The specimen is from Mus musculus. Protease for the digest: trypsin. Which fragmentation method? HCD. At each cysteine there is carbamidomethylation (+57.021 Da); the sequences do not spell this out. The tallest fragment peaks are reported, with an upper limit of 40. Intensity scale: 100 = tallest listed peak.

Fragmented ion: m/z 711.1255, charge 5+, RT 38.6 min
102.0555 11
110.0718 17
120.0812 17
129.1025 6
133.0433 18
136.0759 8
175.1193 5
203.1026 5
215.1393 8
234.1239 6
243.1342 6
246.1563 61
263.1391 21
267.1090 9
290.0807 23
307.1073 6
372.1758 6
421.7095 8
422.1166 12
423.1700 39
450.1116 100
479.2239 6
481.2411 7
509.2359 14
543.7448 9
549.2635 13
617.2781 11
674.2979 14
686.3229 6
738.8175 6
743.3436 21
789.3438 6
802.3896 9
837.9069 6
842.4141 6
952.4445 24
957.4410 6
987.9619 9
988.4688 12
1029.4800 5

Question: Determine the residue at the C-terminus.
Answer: Arginine, written R.

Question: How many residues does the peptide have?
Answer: 33 residues.

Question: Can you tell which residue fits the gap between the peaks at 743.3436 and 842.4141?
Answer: The match is valine (V): gap 99.0705, residue mass 99.0684.

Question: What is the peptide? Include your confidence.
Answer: LEEHPGGEEVLREQAGGDATENFEDVGHSTDAR [high, 99%]

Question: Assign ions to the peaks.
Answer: 102.0555 imm E, 110.0718 imm H, 120.0812 imm F, 175.1193 y1, 215.1393 a2, 243.1342 b2, 246.1563 y2, 267.1090 internal EH, 372.1758 b3, 421.7095 y8²⁺, 479.2239 y9²⁺, 481.2411 a4, 509.2359 b4, 543.7448 y10²⁺, 549.2635 y5, 617.2781 y11²⁺, 674.2979 y12²⁺, 686.3229 y6, 738.8175 y13²⁺, 743.3436 y7, 789.3438 y14²⁺, 802.3896 b14²⁺, 837.9069 b15²⁺, 842.4141 y8, 952.4445 b18²⁺, 957.4410 y9, 987.9619 b19²⁺, 988.4688 b19²⁺ M+1, 1029.4800 b20-H2O²⁺

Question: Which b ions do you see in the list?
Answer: b2, b3, b4, b14, b15, b18 and b19.

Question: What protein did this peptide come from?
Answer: Cytochrome b5 (Cyb5a, P56395), residues 41 to 73.

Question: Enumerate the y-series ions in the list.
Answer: y1, y2, y5, y6, y7, y8, y9, y10, y11, y12, y13 and y14.